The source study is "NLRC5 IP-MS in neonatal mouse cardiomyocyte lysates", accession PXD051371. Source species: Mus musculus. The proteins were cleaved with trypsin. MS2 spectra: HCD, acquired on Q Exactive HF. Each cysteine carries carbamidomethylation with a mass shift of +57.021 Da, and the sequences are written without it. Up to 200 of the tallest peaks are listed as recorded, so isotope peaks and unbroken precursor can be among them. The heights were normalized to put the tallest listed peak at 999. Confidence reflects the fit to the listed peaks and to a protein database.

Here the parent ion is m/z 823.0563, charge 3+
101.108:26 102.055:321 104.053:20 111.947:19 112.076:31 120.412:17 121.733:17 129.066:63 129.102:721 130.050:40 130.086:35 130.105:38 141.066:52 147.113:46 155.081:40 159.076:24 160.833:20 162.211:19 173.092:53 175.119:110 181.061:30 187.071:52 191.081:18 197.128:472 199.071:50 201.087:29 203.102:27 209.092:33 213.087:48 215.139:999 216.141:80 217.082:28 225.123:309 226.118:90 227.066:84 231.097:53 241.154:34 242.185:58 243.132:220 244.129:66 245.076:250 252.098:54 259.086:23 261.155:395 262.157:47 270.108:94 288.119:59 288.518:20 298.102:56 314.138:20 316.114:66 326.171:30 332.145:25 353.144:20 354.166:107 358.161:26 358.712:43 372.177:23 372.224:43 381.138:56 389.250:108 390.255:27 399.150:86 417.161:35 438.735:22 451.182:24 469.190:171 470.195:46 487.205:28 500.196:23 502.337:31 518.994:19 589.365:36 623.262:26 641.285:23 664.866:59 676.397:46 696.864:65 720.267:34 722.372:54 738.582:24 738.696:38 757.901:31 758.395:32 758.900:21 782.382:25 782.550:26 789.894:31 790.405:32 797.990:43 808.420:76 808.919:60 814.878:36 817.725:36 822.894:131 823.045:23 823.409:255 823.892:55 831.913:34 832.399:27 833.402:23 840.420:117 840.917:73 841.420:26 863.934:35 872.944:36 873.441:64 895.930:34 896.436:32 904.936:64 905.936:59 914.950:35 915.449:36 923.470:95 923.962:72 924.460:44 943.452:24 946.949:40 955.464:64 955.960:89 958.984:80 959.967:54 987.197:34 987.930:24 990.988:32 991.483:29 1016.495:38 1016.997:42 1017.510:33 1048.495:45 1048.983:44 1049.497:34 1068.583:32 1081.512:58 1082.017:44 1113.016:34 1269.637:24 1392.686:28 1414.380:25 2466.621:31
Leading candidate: ELEDATETADAM[Oxidation]NREVSSLKNK, probability 0.99
Chemical formula: C99H167N29O42S; Theoretical neutral mass: 2466.1544 Da; Precursor mass error: -3.0 ppm; Organism: Mus musculus; Measured neutral mass: 2466.147 Da; Residues whose order the peaks leave open: E1-L2, A9-D10, A11-V16
Marked peaks: 215.139 a2, 129.102 y1-H2O, 261.155 y2, 102.055 a1, 225.123 b2-H2O, 245.076 internal ED, 243.132 b2, 469.190 b4-H2O, 840.420 y15^2, 389.250 y3, 354.166 b3-H2O, 923.470 y17-CH4SO^2, 270.108 internal DAT-H2O, 955.960 y17^2+i, 227.066 internal ED-H2O, 958.984 y18-CH4SO^2, 216.141 a2+i, 808.420 y15-CH4SO^2, 840.917 y15^2+i, 316.114 internal EDA, 244.129 y2-NH3, 696.864 y12^2, 904.936 y16^2, 873.441 y16-CH4SO^2+i, 955.464 y17^2, 808.919 y15-CH4SO^2+i, 664.866 y12-CH4SO^2, 288.119 internal DAT, 242.185 internal LK, 298.102 internal EDA-H2O, 173.092 internal AT, 231.097 internal TE, 187.071 internal DA, 213.087 internal TE-H2O, 262.157 y2+i, 676.397 y6, 470.195 b4-H2O+i, 147.113 y1, 1048.495 y19^2, 372.224 y3-NH3, 1016.997 y19-CH4SO^2+i, 946.949 y17-NH3^2, 155.081 internal AT-H2O, 130.105 y1-H2O+i, 1016.495 y19-CH4SO^2, 589.365 y5, 872.944 y16-CH4SO^2, 130.086 y1-NH3, 417.161 internal EDAT, 831.913 y15-NH3^2, 1113.016 y20^2, 895.930 y16-H2O^2, 990.988 y18^2, 896.436 y16-H2O^2+i, 789.894 y14^2, 757.901 y14-CH4SO^2, 502.337 y4, 991.483 y18^2+i, 217.082 internal ED-CO, 487.205 b4, 390.255 y3+i, 203.102 internal TE-CO, 358.161 internal LED, 101.108 Imm-K, 841.420 y15^2+2i, 332.145 internal TET, 159.076 internal DA-CO, 372.177 b3, 104.053 Imm-M